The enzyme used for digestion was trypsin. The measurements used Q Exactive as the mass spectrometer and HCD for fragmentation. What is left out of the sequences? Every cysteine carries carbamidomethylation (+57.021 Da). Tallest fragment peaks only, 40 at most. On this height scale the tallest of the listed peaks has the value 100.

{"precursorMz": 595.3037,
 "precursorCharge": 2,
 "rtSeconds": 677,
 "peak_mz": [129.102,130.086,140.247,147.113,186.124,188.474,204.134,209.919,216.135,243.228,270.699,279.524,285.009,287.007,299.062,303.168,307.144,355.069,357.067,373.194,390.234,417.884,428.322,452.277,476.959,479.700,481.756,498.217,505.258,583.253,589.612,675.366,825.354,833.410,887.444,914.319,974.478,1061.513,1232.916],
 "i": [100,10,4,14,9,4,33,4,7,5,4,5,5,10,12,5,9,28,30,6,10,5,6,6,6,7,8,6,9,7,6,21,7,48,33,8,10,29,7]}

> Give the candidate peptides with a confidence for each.
KSSPDAVDSVGK
Probability: 0.90

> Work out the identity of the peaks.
{"129.10": "y1-H2O", "204.13": "y2", "887.44": "y9", "1061.51": "y11", "675.37": "y7", "147.11": "y1", "390.23": "y4", "130.09": "y1-NH3", "974.48": "y10", "505.26": "y5", "186.12": "y2-H2O", "216.14": "b2", "498.22": "b5-NH3", "303.17": "b3"}

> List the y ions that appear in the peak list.
y1, y2, y4, y5, y7, y9, y10 and y11.

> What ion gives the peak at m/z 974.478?
Peak at m/z 974.478, assigned y10: the last 10 residues (SPDAVDSVGK), charge 1+.

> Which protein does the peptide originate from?
Sterol O-acyltransferase 2 (ARE2, P53629), residues 174 to 185.

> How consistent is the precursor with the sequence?
Since the calculated m/z is 595.3066, the error works out to -4.9 ppm.